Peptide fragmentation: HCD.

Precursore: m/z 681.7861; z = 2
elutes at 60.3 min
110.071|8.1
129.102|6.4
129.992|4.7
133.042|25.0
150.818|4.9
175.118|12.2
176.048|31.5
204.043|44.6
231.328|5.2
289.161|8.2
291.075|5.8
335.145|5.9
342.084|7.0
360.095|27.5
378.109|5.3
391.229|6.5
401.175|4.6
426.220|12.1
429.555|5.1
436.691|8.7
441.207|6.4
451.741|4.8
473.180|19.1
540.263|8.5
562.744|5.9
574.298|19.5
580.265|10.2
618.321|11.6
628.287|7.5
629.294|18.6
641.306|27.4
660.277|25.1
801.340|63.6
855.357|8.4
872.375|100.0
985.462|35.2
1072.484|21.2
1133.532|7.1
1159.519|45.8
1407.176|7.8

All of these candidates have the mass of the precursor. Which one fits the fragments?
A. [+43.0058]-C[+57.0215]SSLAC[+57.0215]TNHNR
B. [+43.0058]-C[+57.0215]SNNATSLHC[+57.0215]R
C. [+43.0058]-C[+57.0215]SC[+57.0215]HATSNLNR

Pick A, [+43.0058]-C[+57.0215]SSLAC[+57.0215]TNHNR. For the b and y ions, the match counts are 16 for A, 7 for B and 7 for C.

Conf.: high, 99%
Peaks accounted for:
- y1, 175.118
- y2, 289.161
- y3, 426.220
- y4, 540.263
- y5, 641.306
- y6, 801.340
- y6^2, 401.175
- y7, 872.375
- y7^2, 436.691
- y8, 985.462
- y9, 1072.484
- y10, 1159.519
- y10^2, 580.265
- b1, 204.043
- b2, 291.075
- b3, 378.109
- y7-NH3, 855.357
- b3-H2O, 360.095
- b4-H2O, 473.180
- a1, 176.048
- H immonium, 110.071
- C(cam) immonium, 133.042